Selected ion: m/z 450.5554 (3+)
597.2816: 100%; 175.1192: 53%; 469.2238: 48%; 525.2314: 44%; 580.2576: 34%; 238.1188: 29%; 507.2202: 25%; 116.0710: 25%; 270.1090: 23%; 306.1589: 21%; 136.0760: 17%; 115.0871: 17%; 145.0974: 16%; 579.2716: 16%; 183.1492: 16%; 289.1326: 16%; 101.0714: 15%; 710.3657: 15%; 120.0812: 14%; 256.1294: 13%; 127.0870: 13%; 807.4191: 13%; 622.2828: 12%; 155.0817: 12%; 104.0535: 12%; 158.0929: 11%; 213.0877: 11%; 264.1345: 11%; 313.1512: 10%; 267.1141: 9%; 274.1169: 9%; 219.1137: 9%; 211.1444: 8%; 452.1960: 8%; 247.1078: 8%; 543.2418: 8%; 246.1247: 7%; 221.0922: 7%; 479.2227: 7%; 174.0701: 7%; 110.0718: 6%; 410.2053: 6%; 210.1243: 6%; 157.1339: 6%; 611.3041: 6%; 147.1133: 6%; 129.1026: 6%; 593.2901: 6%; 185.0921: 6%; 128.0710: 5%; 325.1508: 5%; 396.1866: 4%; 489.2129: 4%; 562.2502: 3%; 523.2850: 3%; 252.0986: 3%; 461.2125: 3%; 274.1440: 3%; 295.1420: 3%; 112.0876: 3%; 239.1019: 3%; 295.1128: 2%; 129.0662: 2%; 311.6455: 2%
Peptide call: not identified
Observed mass: 1348.644 Da

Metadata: The sample was sourced from Homo sapiens. Sample conditions: material: cartilage; clinical group: osteoarthritis. Protein digestion was performed with trypsin. Which instrument and fragmentation? Q Exactive and HCD.